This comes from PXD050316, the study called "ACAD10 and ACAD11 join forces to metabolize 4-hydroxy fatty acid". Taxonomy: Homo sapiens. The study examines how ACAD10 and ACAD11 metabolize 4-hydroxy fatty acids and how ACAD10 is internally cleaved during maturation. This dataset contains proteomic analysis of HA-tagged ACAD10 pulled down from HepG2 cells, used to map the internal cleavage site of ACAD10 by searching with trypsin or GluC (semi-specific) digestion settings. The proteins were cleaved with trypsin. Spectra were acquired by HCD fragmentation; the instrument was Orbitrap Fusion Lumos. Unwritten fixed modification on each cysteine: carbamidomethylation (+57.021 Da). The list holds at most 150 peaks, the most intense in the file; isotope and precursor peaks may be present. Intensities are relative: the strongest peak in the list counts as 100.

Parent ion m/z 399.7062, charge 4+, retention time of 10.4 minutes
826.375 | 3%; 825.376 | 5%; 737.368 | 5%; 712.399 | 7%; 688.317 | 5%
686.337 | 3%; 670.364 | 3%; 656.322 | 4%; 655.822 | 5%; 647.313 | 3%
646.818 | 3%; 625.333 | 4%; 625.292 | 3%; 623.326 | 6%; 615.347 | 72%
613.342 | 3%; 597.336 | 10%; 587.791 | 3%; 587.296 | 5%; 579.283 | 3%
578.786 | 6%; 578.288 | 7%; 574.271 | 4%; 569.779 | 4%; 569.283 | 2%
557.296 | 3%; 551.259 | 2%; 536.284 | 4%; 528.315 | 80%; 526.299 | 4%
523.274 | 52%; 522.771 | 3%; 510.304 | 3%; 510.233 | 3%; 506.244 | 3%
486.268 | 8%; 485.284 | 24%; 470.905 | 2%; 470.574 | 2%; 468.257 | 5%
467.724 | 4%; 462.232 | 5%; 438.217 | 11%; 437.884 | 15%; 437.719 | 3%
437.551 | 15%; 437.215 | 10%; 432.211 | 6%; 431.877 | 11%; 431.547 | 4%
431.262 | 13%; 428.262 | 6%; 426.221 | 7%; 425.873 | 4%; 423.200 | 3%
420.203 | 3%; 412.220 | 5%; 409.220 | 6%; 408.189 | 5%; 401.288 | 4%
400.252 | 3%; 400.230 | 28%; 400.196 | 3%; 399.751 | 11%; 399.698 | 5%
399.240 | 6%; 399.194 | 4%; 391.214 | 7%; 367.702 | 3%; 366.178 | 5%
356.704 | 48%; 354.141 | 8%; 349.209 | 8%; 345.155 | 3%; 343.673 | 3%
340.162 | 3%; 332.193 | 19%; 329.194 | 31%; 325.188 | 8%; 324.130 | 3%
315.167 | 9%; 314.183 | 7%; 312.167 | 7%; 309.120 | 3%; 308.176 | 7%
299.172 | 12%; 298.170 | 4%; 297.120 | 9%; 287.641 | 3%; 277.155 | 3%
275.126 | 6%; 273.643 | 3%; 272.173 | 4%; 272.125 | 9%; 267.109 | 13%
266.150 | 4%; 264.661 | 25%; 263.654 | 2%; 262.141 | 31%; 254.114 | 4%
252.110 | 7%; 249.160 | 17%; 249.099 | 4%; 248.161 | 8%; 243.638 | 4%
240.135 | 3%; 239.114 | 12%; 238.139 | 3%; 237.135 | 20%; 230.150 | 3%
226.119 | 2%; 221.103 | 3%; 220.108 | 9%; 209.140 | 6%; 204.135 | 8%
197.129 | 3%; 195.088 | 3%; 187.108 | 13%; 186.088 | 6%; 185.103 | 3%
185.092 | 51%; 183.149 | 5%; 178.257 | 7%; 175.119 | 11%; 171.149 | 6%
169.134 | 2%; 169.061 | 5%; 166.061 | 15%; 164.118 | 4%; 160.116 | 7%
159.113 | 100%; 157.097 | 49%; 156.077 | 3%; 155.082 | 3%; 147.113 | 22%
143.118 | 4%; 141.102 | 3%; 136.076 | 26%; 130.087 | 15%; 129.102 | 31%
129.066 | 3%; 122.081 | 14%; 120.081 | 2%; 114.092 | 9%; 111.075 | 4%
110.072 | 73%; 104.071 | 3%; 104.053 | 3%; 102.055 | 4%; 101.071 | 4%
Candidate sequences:
1. SVVHEGLHNHHTTK 99%
Modified residues: none
Elemental formula: C68H106N24O21
Precursor error: -0.5 ppm
Bonds covered: 10 of 13
Neutral mass: 1594.796 Da
Peptide ends: one end was not made by the enzyme
Order not shown by the fragments: S1-V2, G6-H8
Peak annotations:
a2	159.113
imm H	110.072
y1-H2O	129.102
y1	147.113
y1-NH3	130.087
y11+++	437.551
y11+++ M+1	437.884
b2	187.108
y11+++ M+2	438.217
HEGL internal	437.215
y2	248.161
y3	349.209
y4	486.268
y10-H2O++	578.288
a2 M+1	160.116
y5++	312.167
y10-H2O++ M+1	578.786
y5	623.326
y4-H2O	468.257
y10++	587.296
y11++	655.822
VHE internal	366.178
y6	737.368
imm E	102.055
imm H M+1	111.075
y11++ M+1	656.322
y4++	243.638
y2-H2O	230.150
VHEG internal	423.200
y11-NH3++	647.313
y9++	522.771
y11-H2O++	646.818
HEG internal	324.130
y10-H2O++ M+2	579.283
HTT internal	340.162
y12+++ M+1	470.905
y12+++	470.574